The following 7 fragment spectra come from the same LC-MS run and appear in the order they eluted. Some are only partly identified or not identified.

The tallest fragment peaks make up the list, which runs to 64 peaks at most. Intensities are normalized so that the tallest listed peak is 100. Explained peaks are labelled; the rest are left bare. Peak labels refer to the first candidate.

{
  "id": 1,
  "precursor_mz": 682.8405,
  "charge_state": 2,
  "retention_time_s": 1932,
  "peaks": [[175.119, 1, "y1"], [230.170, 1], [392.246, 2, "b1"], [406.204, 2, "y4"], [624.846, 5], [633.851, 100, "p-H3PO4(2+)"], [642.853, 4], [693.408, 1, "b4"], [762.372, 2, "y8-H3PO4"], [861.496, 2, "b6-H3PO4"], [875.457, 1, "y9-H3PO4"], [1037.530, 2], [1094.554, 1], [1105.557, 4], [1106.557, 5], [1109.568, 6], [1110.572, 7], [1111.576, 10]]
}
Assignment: [TMTpro]-SISTVS[Phospho]SGSR
Confidence: 0.90
Formula: C46[13C]7H95N14[15N]2O23P
Calculated monoisotopic mass: 1363.6669 Da
Share of listed intensity explained: 72%
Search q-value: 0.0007
Neutral mass: 1363.666 Da

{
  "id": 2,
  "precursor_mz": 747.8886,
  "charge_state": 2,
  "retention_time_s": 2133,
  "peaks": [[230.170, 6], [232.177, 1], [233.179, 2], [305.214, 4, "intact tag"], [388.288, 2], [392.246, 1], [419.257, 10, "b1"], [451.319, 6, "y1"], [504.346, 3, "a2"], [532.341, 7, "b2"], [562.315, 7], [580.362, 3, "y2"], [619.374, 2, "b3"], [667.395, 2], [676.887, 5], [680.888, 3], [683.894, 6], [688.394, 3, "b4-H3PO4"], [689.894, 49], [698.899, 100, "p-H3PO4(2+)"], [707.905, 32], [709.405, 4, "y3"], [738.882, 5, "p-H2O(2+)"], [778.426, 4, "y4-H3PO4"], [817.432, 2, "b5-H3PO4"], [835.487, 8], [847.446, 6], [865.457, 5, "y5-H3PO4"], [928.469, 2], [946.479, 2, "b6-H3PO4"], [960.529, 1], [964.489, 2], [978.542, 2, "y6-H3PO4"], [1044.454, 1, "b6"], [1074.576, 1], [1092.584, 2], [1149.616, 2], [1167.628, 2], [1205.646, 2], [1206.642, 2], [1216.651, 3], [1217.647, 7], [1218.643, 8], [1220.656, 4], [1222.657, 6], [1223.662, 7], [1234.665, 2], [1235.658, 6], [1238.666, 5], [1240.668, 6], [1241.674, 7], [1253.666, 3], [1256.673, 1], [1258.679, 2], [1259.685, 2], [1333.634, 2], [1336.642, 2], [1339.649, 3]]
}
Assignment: [TMTpro]-NISS[Phospho]EEK[TMTpro]
Confidence: 0.95
Formula: C48[13C]14H106N11[15N]4O24P
Calculated monoisotopic mass: 1493.7624 Da
Share of listed intensity explained: 43%
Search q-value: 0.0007
Neutral mass: 1493.763 Da

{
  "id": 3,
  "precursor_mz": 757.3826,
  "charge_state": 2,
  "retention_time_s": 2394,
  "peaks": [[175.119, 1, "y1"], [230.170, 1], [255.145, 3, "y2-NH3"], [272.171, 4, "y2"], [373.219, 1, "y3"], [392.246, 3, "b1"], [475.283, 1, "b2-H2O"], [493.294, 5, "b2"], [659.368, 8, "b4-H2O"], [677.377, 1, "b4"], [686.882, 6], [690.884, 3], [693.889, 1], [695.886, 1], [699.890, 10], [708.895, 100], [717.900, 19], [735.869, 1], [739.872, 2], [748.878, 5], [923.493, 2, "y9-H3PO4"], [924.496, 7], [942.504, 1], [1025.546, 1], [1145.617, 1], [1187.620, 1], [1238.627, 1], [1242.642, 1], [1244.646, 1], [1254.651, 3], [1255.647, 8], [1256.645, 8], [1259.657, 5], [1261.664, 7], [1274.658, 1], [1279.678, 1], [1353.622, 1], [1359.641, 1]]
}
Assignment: [TMTpro]-STPSPS[Phospho]SLTPR
Confidence: 0.55
Competing matches: [TMTpro]-STPSPSS[Phospho]LTPR (0.30); [TMTpro]-STPS[Phospho]PSSLTPR (0.10)
The site of the modification is ambiguous.
Neutral mass: 1512.751 Da

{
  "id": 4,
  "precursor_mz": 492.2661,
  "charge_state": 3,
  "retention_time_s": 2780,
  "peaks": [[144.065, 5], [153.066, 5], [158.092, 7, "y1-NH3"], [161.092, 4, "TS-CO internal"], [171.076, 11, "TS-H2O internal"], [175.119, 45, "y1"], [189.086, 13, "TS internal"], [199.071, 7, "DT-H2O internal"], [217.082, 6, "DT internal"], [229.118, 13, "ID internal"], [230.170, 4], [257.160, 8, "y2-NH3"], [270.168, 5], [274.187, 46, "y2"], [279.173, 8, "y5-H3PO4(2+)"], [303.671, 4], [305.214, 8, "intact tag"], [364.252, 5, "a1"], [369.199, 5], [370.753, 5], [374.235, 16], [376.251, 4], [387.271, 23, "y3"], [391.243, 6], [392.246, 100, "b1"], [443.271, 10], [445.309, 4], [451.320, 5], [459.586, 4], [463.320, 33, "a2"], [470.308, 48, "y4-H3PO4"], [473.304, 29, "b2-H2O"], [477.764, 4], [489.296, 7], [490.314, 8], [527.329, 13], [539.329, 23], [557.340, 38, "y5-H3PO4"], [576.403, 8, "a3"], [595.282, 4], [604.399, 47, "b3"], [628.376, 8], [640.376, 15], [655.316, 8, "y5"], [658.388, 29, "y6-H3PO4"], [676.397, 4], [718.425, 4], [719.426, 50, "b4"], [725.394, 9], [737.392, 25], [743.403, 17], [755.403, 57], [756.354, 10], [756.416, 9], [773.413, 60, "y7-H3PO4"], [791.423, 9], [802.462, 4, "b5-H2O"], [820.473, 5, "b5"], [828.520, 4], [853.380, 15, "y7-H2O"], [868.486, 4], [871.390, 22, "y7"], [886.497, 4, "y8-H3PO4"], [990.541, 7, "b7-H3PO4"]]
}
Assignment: [TMTpro]-SVIDTST[Phospho]IVR
Confidence: 0.95
Formula: C54[13C]7H109N14[15N]2O23P
Calculated monoisotopic mass: 1473.7765 Da
Share of listed intensity explained: 69%
Neutral mass: 1473.776 Da

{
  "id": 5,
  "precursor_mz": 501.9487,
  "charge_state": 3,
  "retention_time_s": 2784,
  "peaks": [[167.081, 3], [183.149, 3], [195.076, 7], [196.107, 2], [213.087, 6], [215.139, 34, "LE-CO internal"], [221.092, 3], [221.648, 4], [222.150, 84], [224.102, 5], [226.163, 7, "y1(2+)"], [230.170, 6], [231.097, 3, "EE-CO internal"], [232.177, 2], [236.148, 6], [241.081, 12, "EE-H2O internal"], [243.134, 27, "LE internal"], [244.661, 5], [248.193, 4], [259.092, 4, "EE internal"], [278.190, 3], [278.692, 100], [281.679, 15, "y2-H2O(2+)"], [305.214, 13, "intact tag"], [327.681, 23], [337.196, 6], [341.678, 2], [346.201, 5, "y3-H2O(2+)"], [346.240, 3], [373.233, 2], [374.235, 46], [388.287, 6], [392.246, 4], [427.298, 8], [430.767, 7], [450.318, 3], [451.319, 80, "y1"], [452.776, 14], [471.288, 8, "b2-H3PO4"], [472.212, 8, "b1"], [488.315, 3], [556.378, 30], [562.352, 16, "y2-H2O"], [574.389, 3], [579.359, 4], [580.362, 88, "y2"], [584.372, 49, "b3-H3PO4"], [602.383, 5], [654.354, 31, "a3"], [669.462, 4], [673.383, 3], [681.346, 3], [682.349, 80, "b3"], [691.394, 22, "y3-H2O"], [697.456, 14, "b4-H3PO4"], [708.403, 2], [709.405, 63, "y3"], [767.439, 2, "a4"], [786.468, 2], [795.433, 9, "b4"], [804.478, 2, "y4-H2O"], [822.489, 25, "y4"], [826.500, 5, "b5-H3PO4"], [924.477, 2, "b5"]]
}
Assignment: [TMTpro]-S[Phospho]PILEEK[TMTpro]
Confidence: 0.99
Formula: C52[13C]14H113N10[15N]4O22P
Calculated monoisotopic mass: 1502.8243 Da
Share of listed intensity explained: 59%
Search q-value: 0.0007
Neutral mass: 1502.824 Da

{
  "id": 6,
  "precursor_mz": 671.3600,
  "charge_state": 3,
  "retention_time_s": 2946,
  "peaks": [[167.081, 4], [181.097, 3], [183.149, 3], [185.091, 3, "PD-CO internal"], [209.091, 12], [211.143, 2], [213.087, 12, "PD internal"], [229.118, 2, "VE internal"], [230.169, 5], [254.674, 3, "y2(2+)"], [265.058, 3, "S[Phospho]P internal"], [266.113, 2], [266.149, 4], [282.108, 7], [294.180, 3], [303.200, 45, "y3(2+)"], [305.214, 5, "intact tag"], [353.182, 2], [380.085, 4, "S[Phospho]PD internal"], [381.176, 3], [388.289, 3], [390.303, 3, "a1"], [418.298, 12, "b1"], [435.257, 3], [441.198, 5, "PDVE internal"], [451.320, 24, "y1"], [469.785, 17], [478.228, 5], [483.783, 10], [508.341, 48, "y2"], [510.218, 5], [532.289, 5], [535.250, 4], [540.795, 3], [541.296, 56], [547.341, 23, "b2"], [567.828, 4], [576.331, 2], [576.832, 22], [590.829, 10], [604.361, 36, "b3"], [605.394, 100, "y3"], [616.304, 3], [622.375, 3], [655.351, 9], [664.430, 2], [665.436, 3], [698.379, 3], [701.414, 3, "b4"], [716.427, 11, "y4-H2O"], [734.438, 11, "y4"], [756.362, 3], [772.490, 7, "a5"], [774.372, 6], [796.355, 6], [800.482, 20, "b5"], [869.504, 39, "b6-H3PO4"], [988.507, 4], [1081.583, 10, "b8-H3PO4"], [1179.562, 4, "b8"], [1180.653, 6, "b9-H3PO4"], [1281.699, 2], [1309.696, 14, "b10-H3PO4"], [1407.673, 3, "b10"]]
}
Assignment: [TMTpro]-LEGPVS[Phospho]PDVEPGK[TMTpro]
Confidence: 0.99
Formula: C74[13C]14H145N16[15N]4O30P
Calculated monoisotopic mass: 2011.0524 Da
Share of listed intensity explained: 65%
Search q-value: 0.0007
Neutral mass: 2011.058 Da

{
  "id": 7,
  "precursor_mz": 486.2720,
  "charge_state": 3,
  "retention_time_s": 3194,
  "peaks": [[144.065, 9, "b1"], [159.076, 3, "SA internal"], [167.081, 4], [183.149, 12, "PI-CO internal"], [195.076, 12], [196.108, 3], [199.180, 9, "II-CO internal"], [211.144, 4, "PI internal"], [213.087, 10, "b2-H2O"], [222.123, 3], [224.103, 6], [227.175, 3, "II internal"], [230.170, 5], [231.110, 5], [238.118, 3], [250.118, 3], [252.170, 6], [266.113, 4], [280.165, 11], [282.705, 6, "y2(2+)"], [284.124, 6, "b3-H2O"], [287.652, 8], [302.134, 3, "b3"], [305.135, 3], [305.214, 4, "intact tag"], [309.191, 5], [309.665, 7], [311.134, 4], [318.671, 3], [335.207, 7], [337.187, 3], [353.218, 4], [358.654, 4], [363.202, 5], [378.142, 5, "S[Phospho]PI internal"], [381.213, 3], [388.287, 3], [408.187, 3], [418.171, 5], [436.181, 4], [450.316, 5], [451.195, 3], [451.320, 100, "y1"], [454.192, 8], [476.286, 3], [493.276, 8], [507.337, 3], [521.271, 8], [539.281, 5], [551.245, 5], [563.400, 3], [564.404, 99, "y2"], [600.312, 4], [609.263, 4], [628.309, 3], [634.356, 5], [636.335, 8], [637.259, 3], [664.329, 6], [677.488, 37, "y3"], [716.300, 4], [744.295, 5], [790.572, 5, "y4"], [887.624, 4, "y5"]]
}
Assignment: [Acetyl]-TSATS[Phospho]PIILK[TMTpro]
Confidence: 0.70
Competing matches: [Acetyl]-TSAT[Phospho]SPIILK[TMTpro] (0.20); [Acetyl]-TS[Phospho]ATSPIILK[TMTpro] (0.05)
The site of the modification is ambiguous.
Neutral mass: 1455.794 Da

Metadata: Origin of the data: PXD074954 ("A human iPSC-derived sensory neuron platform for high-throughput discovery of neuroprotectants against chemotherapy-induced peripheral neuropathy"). The sample material stems from Homo sapiens. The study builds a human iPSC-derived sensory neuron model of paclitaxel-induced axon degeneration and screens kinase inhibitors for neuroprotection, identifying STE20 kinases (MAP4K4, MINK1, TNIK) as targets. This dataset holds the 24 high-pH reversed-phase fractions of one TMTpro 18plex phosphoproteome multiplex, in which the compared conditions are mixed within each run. Experimental condition: run type: fraction series; extract: Fe-NTA phosphopeptide enrichment; fraction: 14. Proteolysis: trypsin. Fragmentation by HCD; spectra measured on Orbitrap Ascend.